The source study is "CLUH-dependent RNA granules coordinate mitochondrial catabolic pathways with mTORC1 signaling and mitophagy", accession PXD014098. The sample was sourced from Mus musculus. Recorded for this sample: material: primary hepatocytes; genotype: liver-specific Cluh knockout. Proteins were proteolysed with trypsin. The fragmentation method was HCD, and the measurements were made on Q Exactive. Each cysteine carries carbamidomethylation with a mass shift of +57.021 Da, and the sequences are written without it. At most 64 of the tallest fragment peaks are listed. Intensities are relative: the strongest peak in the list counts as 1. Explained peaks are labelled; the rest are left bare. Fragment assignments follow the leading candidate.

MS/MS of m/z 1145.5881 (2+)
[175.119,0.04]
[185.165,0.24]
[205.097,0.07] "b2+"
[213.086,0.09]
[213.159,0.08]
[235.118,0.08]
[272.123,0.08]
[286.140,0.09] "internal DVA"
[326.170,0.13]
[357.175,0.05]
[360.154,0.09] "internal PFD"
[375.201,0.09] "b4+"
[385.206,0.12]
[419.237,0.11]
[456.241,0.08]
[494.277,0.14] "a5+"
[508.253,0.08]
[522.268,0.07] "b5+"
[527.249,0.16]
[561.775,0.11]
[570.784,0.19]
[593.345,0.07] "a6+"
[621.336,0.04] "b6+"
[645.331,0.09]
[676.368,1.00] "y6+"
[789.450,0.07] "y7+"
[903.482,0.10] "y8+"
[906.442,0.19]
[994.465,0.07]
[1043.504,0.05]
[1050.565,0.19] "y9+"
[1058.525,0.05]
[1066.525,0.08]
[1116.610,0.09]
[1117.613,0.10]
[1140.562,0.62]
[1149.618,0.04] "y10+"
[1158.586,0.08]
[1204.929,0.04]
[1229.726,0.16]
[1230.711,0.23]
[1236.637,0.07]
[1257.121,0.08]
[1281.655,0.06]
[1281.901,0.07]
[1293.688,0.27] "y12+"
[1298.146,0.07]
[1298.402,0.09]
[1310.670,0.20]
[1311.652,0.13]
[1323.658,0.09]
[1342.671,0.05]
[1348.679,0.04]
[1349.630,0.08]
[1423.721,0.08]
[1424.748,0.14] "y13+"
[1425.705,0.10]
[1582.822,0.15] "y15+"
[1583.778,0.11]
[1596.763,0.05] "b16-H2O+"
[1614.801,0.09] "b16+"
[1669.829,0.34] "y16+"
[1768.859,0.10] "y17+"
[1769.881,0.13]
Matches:
  FGIGFVSGTMGSVFNIPFDVAK (almost certain)
Chemical formula: C108H160N24O29S
Precursor error: +4.9 ppm
Intensity explained: 39%
Backbone bonds with an ion: 12 of 21
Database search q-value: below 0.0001
From protein: Mitochondrial 2-oxodicarboxylate carrier (Slc25a21, Q8BZ09)
Location: 210-231
Protein's organism: Mus musculus
Observed mass: 2289.162 Da
Stretches of unproven order: F1-G2, I3-G4, G8-T9, G11-S12, P17-K22